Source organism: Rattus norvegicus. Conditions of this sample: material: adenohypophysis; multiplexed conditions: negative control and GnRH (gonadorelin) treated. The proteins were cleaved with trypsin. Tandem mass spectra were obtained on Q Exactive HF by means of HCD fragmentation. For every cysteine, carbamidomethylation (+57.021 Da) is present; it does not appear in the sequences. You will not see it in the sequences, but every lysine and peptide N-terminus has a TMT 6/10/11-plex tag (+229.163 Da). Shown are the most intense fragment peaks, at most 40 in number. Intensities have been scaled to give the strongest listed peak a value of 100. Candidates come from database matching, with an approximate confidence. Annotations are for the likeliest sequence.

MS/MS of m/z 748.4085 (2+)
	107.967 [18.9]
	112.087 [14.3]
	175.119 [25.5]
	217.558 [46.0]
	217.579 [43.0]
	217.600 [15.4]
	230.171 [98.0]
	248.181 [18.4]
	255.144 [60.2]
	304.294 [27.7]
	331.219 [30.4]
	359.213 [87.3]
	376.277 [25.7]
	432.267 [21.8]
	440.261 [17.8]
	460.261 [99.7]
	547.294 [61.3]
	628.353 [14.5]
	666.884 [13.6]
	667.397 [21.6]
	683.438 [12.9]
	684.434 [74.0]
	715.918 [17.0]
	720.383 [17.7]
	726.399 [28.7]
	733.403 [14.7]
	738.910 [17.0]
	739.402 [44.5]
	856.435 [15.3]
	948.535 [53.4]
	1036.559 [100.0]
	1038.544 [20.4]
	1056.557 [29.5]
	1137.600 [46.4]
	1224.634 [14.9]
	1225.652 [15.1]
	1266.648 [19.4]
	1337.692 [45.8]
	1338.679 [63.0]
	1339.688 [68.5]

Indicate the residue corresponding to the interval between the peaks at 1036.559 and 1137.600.
The gap equals 101.041 and corresponds to threonine (T), which has a residue mass of 101.048.

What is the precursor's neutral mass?
A neutral mass of 1494.802 Da follows from (m/z − 1.00728) × 2.

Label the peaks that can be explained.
{"1036.559": "y11+", "460.261": "b2+", "230.171": "cleaved tag", "359.213": "b1+", "255.144": "y2-NH3+", "1137.600": "y12+", "739.402": "parent-H2O++", "331.219": "a1+", "1056.557": "b9+", "175.119": "y1+", "432.267": "a2+", "1038.544": "b9-H2O+", "440.261": "y4+", "856.435": "b7+", "1224.634": "b11+", "628.353": "b4+", "112.087": "immonium R-NH3"}

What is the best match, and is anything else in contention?
ETPAGGNLSPAPR - 99%

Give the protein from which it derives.
Protein PRRC2A (Prrc2a, Q6MG48), residues 999 to 1011; it is shared, with other genes numbering 1.

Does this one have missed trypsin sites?
No, none.

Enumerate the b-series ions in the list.
b1, b2, b4, b7, b9 and b11.

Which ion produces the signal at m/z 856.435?
m/z 856.435 = b7+; the first 7 residues (ETPAGGN), charge 1+.